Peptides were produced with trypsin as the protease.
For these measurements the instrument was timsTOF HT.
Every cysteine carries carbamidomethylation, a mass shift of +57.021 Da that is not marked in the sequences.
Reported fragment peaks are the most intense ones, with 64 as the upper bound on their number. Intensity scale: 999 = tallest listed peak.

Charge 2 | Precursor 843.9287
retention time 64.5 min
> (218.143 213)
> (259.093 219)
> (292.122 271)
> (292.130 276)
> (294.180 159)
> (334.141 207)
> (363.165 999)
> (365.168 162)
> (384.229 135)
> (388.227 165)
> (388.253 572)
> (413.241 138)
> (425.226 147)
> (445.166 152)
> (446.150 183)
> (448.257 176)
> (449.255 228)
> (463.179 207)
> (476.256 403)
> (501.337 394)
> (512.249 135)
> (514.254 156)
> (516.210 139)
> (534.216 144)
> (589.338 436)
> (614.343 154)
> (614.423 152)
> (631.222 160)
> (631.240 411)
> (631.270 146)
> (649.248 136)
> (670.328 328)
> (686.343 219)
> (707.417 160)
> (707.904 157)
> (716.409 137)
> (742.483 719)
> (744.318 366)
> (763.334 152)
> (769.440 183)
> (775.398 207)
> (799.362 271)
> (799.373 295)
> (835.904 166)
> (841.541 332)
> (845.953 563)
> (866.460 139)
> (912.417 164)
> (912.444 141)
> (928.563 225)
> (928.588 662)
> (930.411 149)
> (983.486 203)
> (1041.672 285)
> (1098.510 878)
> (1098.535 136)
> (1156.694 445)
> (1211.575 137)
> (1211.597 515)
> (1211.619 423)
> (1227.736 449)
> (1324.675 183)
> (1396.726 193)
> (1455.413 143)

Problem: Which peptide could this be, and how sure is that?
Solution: YQAILDALESASMFK (0.99)

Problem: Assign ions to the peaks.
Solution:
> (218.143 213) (?)
> (259.093 219) (?)
> (292.122 271) (?)
> (292.130 276) (b2)
> (294.180 159) (y2)
> (334.141 207) (?)
> (363.165 999) (b3)
> (365.168 162) (?)
> (384.229 135) (?)
> (388.227 165) (?)
> (388.253 572) (?)
> (413.241 138) (AILD internal)
> (425.226 147) (y3)
> (445.166 152) (?)
> (446.150 183) (?)
> (448.257 176) (a4)
> (449.255 228) (?)
> (463.179 207) (?)
> (476.256 403) (b4)
> (501.337 394) (?)
> (512.249 135) (y4)
> (514.254 156) (?)
> (516.210 139) (?)
> (534.216 144) (?)
> (589.338 436) (b5)
> (614.343 154) (?)
> (614.423 152) (?)
> (631.222 160) (?)
> (631.240 411) (?)
> (631.270 146) (?)
> (649.248 136) (?)
> (670.328 328) (y6)
> (686.343 219) (b6-H2O)
> (707.417 160) (?)
> (707.904 157) (?)
> (716.409 137) (?)
> (742.483 719) (?)
> (744.318 366) (?)
> (763.334 152) (?)
> (769.440 183) (?)
> (775.398 207) (b7)
> (799.362 271) (y7)
> (799.373 295) (?)
> (835.904 166) (?)
> (841.541 332) (?)
> (845.953 563) (?)
> (866.460 139) (?)
> (912.417 164) (?)
> (912.444 141) (y8)
> (928.563 225) (?)
> (928.588 662) (?)
> (930.411 149) (?)
> (983.486 203) (y9)
> (1041.672 285) (?)
> (1098.510 878) (y10)
> (1098.535 136) (?)
> (1156.694 445) (?)
> (1211.575 137) (?)
> (1211.597 515) (y11)
> (1211.619 423) (?)
> (1227.736 449) (?)
> (1324.675 183) (y12)
> (1396.726 193) (?)
> (1455.413 143) (?)

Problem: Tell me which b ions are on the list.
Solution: b2, b3, b4, b5 and b7.

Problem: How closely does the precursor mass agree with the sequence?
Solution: The calculated m/z equals 843.9240; accordingly, the error equals +5.6 ppm.

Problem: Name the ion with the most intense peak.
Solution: You are looking at b3 at m/z 363.165, which corresponds to the first 3 residues (YQA), charge 1+.